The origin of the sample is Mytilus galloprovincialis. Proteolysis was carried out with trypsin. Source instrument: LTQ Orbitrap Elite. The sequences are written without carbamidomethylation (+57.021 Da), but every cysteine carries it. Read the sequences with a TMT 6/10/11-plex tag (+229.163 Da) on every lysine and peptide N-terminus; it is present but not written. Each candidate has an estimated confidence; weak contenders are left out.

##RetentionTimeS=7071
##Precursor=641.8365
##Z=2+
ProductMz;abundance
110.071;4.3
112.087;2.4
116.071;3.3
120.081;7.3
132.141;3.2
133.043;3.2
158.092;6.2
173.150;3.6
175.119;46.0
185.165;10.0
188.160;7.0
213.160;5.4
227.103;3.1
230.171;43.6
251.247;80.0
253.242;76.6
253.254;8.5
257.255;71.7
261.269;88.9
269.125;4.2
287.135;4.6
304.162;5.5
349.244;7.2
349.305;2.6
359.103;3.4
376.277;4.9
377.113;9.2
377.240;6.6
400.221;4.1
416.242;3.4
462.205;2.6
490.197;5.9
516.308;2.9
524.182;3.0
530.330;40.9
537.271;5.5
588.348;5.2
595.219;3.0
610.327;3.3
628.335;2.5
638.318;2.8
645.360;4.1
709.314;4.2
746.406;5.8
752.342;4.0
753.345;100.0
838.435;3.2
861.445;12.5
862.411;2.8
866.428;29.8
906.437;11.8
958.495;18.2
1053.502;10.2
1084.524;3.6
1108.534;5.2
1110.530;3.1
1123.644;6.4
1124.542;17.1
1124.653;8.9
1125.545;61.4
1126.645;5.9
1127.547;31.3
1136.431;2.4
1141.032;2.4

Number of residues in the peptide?
Length: 8 residues.

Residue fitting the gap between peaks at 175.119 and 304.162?
Gap of 129.043 observed, consistent with residue mass 129.043 for glutamate (E).

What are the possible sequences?
FCTDIIER, confident

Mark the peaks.
b4 (753.345); y1 (175.119); cleaved tag (230.171); y4 (530.330); b5 (866.428); y7 (906.437); int(CTD) (377.113); immonium F (120.081); a1 (349.244); b1 (377.240); y1-NH3 (158.092); int(CTDI) (490.197); y6 (746.406); y2 (304.162); b2 (537.271); y2-NH3 (287.135); y3-NH3 (400.221); y5 (645.360); int(CTD-H2O) (359.103); a3 (610.327); immonium C(cam) (133.043); a5 (838.435); b3 (638.318); y5-NH3 (628.335); immonium R-NH3 (112.087)

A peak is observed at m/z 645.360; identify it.
m/z 645.360 is assigned as y5, that is, the last 5 residues (DIIER), charge 1+.

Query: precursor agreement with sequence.
m/z calculated: 641.8368. Resulting error: -0.4 ppm.

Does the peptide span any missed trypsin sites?
No missed cleavages.

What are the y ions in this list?
y1, y2, y4, y5, y6 and y7.